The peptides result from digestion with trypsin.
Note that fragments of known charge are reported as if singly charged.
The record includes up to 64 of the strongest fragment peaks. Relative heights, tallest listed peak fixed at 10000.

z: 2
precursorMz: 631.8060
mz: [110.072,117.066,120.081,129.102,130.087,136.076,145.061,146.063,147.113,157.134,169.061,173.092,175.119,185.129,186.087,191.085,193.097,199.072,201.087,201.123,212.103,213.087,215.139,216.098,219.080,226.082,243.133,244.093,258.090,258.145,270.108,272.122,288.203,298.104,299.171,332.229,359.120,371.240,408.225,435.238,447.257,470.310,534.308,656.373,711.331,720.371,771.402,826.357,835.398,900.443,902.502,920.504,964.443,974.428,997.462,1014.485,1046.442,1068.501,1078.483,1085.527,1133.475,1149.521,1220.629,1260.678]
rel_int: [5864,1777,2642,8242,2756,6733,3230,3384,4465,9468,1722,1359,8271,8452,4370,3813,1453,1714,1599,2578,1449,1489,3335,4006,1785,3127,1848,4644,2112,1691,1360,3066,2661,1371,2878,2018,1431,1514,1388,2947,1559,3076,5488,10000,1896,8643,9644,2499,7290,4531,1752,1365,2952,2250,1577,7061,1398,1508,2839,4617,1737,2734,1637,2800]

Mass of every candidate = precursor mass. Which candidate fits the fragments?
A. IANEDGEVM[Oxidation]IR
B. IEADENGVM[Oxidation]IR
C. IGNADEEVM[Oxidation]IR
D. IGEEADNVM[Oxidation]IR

Option A: IANEDGEVM[Oxidation]IR.

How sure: very high, 99%
Fragment ions:
a2: 157.13
y1: 175.12
b2: 185.13
y2: 288.20
b3: 299.17
int(NED): 359.12
y3-CH4SO: 371.24
y3: 435.24
y4-CH4SO: 470.31
y4: 534.31
y6-CH4SO: 656.37
y6: 720.37
y7-CH4SO: 771.40
y7: 835.40
y8-CH4SO: 900.44
y8: 964.44
y9-CH4SO: 1014.49
y9: 1078.48
y10-CH4SO: 1085.53
y10: 1149.52